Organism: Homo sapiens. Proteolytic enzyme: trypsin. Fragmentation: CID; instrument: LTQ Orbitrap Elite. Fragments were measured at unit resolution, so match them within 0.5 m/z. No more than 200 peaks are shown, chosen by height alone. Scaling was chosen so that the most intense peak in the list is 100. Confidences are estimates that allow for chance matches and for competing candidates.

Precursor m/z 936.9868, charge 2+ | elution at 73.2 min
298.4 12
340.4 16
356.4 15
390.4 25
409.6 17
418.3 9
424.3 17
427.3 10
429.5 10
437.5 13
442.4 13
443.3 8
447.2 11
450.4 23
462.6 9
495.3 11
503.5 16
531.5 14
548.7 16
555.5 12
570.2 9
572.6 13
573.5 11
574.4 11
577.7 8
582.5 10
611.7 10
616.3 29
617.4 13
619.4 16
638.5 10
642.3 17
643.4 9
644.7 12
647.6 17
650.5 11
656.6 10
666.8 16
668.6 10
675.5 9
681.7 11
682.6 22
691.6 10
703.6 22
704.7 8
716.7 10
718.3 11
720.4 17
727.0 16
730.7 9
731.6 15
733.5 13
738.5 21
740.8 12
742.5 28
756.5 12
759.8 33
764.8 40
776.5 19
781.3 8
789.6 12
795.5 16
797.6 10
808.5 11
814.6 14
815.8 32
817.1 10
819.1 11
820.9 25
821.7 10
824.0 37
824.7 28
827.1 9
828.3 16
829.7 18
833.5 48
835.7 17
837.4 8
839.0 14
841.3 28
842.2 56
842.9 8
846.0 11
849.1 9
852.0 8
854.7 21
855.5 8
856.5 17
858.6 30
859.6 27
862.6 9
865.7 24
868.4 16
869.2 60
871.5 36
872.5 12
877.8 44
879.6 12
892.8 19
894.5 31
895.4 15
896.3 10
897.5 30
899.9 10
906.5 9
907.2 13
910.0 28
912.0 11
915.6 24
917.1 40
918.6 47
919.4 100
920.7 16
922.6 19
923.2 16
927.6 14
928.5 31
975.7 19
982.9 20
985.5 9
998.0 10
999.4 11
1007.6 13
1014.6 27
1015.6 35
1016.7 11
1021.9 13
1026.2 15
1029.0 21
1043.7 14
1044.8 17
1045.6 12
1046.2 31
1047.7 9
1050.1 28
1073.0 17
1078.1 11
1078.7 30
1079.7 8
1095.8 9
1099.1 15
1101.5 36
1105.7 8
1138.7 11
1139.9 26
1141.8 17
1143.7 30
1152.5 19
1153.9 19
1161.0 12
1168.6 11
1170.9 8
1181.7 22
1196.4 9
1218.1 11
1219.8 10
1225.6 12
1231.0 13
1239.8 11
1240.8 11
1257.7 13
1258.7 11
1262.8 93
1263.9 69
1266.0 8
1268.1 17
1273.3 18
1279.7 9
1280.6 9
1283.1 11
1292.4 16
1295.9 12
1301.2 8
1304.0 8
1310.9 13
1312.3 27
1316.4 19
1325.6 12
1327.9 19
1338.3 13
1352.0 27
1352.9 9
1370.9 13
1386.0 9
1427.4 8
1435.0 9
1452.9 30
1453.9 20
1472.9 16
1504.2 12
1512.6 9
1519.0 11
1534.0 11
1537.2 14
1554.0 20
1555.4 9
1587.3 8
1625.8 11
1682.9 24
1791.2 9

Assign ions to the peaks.
842.2 b15^2, 877.8 b16^2, 824.0 y15^2, 1015.6 y10, 897.5 b8-H2O, 858.6 b7, 1452.9 b13, 1143.7 y11, 390.4 b3, 915.6 b8, 1682.9 b15, 1181.7 b10, 1453.9 b13+i, 503.5 b4, 1257.7 y12, 1016.7 y10+i, 1258.7 y12+i

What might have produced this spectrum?
ILYLINQGEHLGTTEAT [almost certain, 99%]

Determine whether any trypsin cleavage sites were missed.
It has none.

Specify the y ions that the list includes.
y10, y11, y12 and y15.